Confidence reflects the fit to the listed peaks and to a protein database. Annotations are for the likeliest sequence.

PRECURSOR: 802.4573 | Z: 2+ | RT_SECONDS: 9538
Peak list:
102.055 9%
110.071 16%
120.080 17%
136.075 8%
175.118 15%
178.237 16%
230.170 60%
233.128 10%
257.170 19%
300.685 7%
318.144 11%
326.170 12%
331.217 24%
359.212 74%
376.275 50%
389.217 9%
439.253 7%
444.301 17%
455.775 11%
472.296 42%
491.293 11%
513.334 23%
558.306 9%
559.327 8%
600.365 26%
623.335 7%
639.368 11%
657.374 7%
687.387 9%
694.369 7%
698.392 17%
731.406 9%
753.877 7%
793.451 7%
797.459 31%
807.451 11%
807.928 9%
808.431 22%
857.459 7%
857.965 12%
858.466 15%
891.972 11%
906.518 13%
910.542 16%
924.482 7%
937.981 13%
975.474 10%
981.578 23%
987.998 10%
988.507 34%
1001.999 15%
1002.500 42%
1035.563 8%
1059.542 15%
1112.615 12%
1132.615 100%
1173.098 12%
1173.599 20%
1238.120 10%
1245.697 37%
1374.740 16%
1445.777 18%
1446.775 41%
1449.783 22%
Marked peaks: {"175.118": "y1", "623.335": "y5", "694.369": "y6", "807.451": "y7", "906.518": "y8", "1035.563": "y9", "1132.615": "y10", "1245.697": "y11", "359.212": "b1", "472.296": "b2", "698.392": "b4", "797.459": "b5", "910.542": "b6", "981.578": "b7", "1112.615": "b8", "331.217": "a1", "444.301": "a2", "793.451": "prec-H2O^2+", "326.170": "internal PEV", "439.253": "internal LPEV", "102.055": "E immonium", "120.080": "F immonium", "230.170": "intact tag"}
Best candidate: [TMT6plex]-ELPEVIAMLGFR
Match probability: 99%
Molecular formula: C71[13C]4H123N16[15N]O19S
Calculated monoisotopic mass: 1602.9006 Da
Precursor error: -0.4 ppm
Share of listed intensity explained: 47%
Bond coverage: 9 of 11
Protein match: Catenin delta 1 (CTNND1, A0ABI8A0H2)
Protein's organism: Felis catus
Order not fixed by the main ion series: L9-F11

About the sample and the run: The analysed material came from Felis catus. The sample: material: kidney cortex. Digested with trypsin. Mass spectrometer used: Orbitrap Fusion Lumos.